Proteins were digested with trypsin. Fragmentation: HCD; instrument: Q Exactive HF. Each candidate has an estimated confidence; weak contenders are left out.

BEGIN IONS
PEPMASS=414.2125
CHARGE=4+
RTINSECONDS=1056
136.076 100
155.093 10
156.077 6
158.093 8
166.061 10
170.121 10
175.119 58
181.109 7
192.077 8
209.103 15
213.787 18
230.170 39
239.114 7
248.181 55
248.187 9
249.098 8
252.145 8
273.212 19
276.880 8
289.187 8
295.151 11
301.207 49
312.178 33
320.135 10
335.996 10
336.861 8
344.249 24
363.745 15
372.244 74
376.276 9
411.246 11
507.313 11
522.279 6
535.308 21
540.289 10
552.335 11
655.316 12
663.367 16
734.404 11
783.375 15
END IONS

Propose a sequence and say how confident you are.
(+229.16)-AAYQAHQDEVHR 0.99

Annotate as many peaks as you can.
136.076 is Y immonium, 158.093 is y1-NH3, 175.119 is y1, 181.109 is int. AH-CO, 209.103 is int. AH, 230.170 is cleaved tag, 273.212 is a1, 295.151 is y2-NH3, 301.207 is b1, 312.178 is y2, 344.249 is a2, 372.244 is b2, 411.246 is y3, 507.313 is a3, 522.279 is y4-H2O, 535.308 is b3, 540.289 is y4, 655.316 is y5, 663.367 is b4, 734.404 is b5, 783.375 is y6

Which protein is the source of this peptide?
Janus kinase and microtubule-interacting protein 1 (Jakmip1, Q8BVL9), residues 185 to 196.

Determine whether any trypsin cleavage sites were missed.
None were missed.